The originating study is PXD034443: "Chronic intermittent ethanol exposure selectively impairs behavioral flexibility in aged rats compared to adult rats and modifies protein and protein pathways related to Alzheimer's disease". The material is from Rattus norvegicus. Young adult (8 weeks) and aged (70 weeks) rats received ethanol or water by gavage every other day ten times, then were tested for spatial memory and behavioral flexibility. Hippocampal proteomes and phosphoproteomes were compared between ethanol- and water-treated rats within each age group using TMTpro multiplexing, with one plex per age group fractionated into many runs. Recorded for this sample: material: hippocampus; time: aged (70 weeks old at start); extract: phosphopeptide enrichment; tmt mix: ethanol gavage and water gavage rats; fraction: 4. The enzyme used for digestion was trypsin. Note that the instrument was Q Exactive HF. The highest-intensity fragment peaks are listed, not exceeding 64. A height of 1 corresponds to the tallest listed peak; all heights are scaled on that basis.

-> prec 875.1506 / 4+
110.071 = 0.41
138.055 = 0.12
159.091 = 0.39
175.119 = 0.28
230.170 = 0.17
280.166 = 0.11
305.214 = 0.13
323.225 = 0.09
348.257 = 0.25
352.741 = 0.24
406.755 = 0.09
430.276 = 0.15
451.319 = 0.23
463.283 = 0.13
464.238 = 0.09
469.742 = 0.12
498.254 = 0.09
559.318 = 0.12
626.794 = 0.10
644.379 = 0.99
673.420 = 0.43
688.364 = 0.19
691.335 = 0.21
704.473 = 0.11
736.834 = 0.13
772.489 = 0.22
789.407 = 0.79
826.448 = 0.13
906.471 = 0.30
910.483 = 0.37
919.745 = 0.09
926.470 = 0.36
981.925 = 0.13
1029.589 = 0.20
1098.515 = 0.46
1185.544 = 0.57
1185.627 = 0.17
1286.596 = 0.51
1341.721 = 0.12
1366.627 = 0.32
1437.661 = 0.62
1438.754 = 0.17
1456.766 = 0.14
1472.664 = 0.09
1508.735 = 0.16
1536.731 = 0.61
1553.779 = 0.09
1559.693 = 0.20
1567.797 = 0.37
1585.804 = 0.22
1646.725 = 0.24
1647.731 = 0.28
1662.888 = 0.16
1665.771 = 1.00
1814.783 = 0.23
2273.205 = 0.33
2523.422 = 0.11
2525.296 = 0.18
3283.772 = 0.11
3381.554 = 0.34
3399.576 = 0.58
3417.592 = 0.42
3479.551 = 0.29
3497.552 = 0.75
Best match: [TMTpro]-RNS[Phospho]PVGPC[Carbamidomethyl]NAVEWSSGETSGDHTEEAALR (0.99)
Mods: a TMTpro tag on the N-terminus, phosphorylation on S3 and carbamidomethylation on C8; Calculated mass: 3496.5639 Da; Precursor error: +2.7 ppm; Explained intensity: 61%; Bond coverage: 19 of 28; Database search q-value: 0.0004; Source protein: Transmembrane protein 74 (Tmem74, A0A8I5ZWY5); Stretches of unproven order: R1-V5, P7-C8, G16-E17, G20-D21, A26-L28
Fragment matches: immonium H 110.071; immonium W 159.091; y1 175.119; y5++ 280.166; intact tag 305.214; y4 430.276; b5++ 469.742; b6++ 498.254; y5 559.318; b8++ 626.794; b3-H3PO4 644.379; y6 688.364; y14++ 736.834; y7 789.407; y8 926.470; y10 1098.515; y11 1185.544; y12 1286.596; b9 1366.627; b10 1437.661; b11-H3PO4 1438.754; y14 1472.664; a11 1508.735; b11 1536.731; y15 1559.693; b12-H3PO4 1567.797; y16 1646.725; y16 M+1 1647.731; b12 1665.771; y17-H2O 1814.783; p 3497.552